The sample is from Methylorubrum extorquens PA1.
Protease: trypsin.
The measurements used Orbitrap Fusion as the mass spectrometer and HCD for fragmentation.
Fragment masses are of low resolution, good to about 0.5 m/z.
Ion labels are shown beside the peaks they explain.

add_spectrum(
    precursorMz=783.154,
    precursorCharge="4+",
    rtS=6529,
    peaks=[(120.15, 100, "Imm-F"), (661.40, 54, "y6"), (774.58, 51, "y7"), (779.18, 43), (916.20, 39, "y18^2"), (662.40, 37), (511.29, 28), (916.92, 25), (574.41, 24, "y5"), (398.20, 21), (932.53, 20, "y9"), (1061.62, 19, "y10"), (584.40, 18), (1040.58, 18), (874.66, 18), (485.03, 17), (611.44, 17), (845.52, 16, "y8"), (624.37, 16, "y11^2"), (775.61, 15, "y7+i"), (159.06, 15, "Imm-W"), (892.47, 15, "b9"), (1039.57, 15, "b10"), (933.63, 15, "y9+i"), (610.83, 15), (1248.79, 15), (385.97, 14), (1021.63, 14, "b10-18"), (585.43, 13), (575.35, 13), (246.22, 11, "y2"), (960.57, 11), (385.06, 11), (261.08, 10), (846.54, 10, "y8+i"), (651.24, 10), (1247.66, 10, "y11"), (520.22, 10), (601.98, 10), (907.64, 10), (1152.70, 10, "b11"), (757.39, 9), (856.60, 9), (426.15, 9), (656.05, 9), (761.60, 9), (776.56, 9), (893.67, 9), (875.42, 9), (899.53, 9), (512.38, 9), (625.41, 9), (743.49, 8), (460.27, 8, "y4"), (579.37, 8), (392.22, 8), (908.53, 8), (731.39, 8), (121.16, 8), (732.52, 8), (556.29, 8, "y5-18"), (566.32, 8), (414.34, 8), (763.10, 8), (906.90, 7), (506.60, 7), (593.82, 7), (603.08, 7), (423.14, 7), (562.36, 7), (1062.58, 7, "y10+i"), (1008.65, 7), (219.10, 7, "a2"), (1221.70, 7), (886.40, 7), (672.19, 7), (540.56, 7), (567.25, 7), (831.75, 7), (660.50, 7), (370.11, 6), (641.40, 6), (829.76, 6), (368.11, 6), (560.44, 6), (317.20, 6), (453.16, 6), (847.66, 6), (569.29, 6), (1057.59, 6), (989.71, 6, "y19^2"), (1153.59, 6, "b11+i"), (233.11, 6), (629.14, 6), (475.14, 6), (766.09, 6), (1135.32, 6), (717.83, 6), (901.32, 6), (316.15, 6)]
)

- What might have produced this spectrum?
  1) VFGSTEGTIFLFPASGTGIWESALSNTLAR [0.99]

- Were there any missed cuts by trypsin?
  No missed sites.

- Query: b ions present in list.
  b9, b10 and b11.

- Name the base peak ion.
  What appears at m/z 120.15 is Imm-F, namely the immonium ion of phenylalanine.